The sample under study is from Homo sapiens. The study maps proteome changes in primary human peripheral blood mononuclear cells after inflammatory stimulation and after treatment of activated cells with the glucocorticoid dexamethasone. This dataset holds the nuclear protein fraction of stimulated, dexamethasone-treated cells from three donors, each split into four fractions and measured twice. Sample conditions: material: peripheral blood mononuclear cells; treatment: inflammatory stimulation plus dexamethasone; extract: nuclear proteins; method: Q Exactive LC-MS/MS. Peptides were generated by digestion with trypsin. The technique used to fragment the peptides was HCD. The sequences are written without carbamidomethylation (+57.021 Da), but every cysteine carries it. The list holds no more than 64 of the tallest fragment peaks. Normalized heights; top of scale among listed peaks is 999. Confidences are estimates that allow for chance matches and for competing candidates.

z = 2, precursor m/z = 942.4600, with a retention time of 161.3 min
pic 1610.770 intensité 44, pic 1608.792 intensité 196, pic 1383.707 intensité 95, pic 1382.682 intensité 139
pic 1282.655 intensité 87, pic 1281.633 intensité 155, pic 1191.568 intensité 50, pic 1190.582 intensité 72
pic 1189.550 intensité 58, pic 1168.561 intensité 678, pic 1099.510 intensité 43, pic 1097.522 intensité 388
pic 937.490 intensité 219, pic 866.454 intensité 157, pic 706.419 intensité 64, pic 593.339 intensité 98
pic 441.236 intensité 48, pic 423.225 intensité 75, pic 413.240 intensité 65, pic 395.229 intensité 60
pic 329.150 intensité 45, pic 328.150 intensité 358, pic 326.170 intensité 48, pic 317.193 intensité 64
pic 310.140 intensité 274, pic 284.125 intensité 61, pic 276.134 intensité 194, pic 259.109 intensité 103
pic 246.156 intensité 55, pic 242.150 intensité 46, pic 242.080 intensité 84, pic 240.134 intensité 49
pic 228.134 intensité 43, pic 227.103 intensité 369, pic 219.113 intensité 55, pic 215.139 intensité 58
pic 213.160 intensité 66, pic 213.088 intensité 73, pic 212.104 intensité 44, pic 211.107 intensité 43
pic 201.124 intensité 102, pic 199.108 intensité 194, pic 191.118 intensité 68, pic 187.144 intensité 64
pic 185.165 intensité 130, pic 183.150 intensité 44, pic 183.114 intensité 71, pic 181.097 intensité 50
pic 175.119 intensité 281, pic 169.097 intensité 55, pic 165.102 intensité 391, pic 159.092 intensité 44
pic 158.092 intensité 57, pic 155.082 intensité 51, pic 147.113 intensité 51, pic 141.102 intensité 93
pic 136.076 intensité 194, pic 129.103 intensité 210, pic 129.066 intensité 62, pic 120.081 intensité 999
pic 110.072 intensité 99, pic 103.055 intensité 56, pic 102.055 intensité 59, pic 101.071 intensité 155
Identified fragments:
m/z 175.12: y1 +R
m/z 246.16: y2 +A
m/z 317.19: y3 +A
m/z 593.34: y5 +YL
m/z 706.42: y6 +I
m/z 866.45: y7 +C
m/z 937.49: y8 +A
m/z 1097.52: y9 +C
m/z 1168.56: y10 +A
m/z 1281.63: y11 +I
m/z 1382.68: y12 +T
m/z 1608.79: y14 +PE
m/z 276.13: b2 +FQ
m/z 158.09: y1-NH3
m/z 259.11: b2-NH3
m/z 187.14: internal TI-CO
m/z 199.11: internal PE-CO
m/z 215.14: internal TI
m/z 227.10: internal PE
m/z 310.14: internal PET-H2O
m/z 328.15: internal PET
m/z 441.24: internal PETI
m/z 101.07: imm Q
m/z 102.06: imm E
m/z 120.08: imm F
m/z 136.08: imm Y
Call: FQPETIACACIYLAAR, probability 99%
Theoretical neutral mass: 1882.9070 Da | Taxon: Homo sapiens